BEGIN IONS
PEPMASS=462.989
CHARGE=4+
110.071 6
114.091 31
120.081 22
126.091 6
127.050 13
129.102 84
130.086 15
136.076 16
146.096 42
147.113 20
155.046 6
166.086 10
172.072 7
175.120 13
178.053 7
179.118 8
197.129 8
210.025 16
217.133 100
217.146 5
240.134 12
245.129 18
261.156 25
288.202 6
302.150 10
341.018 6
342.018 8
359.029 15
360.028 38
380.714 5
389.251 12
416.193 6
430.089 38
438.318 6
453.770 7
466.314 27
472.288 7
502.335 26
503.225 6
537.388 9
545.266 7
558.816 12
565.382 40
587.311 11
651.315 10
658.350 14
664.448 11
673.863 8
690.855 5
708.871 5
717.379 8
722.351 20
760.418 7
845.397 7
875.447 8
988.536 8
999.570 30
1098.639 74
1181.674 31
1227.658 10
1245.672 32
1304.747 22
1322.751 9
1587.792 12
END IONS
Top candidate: (+26.02)-AFGNSTEKLDEELKNK
Probability correct: 85%
Close rivals: another sequence or form, 15%
Monoisotopic mass: 1847.9265 Da
Intensity explained: 41%
Bonds covered: 13 of 15
Organism: Homo sapiens
Matched peaks:
mz,ion
147.113,y1
261.156,y2
389.251,y3
502.335,y4
760.418,y6
380.714,y6^2
875.447,y7
988.536,y8
558.816,y9^2
1245.672,y10
673.863,y11^2
717.379,y12^2
245.129,b2
302.150,b3
416.193,b4
503.225,b5
545.266,b10^2
129.102,y1-H2O
130.086,y1-NH3
1227.658,y10-H2O
708.871,y12-NH3^2
1587.792,y14-NH3
217.133,a2
120.081,immonium F

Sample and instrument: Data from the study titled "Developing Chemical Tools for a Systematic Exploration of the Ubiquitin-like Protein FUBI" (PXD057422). Biological source: Homo sapiens. Protease used: trypsin. Spectra from Orbitrap Exploris 480. Charge deconvolution was applied to those fragments whose charge was readable.